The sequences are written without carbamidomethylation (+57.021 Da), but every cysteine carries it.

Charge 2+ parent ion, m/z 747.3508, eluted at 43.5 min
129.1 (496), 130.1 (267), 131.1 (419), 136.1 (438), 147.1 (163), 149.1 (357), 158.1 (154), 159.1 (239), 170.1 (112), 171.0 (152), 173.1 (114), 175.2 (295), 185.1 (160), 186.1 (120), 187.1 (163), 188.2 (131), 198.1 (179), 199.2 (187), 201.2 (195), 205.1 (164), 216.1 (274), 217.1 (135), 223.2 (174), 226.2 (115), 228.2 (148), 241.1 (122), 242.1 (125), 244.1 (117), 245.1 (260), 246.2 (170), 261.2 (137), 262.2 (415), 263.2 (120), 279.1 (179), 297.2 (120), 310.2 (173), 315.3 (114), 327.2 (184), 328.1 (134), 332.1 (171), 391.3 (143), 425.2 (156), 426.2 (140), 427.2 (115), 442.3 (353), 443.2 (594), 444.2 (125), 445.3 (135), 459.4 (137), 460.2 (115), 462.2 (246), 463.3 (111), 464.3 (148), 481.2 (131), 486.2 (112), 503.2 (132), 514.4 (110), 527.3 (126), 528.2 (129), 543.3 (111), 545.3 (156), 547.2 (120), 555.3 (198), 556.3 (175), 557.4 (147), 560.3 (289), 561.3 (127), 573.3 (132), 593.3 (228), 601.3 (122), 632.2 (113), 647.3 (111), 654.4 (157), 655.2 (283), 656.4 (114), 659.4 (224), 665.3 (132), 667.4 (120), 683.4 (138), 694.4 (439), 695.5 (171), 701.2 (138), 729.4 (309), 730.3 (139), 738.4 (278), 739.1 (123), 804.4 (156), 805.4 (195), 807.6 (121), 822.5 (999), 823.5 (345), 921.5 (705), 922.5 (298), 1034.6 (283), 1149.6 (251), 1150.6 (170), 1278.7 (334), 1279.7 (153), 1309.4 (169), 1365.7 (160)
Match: QSEDLVQTMAESR [99%]
Share of listed intensity explained: 46%
Bond coverage: 12 of 12
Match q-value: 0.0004
From protein: Dynein heavy chain, putative (Tb04.5E12.710, Q580B5)
Assigned peaks: 175.2 (y1) | 262.2 (y2) | 391.3 (y3) | 462.2 (y4) | 593.3 (y5) | 694.4 (y6) | 822.5 (y7) | 921.5 (y8) | 1034.6 (y9) | 1149.6 (y10) | 1278.7 (y11) | 1365.7 (y12) | 683.4 (y12²⁺) | 216.1 (b2) | 460.2 (b4) | 573.3 (b5) | 158.1 (y1-NH3) | 445.3 (y4-NH3) | 804.4 (y7-H2O) | 805.4 (y7-NH3) | 198.1 (b2-H2O) | 199.2 (b2-NH3) | 327.2 (b3-H2O) | 442.3 (b4-H2O) | 443.2 (b4-NH3) | 555.3 (b5-H2O) | 654.4 (b6-H2O) | 545.3 (a5) | 738.4 (p-H2O²⁺) | 444.2 (b4-NH3 M+1) | 695.5 (y6 M+1) | 823.5 (y7 M+1) | 922.5 (y8 M+1) | 1150.6 (y10 M+1) | 1279.7 (y11 M+1)

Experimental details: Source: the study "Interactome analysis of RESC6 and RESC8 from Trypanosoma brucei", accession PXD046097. The sample was sourced from Trypanosoma brucei. The sample: strain: procyclic form 29-13; material: mitochondrial extract; extract: streptavidin pulldown of biotinylated proteins; genotype: parental (no TurboID). Protein cleavage by trypsin. Instrument: Orbitrap Fusion Lumos; fragmentation: HCD. The fragment scans are low resolution (about ±0.5 m/z).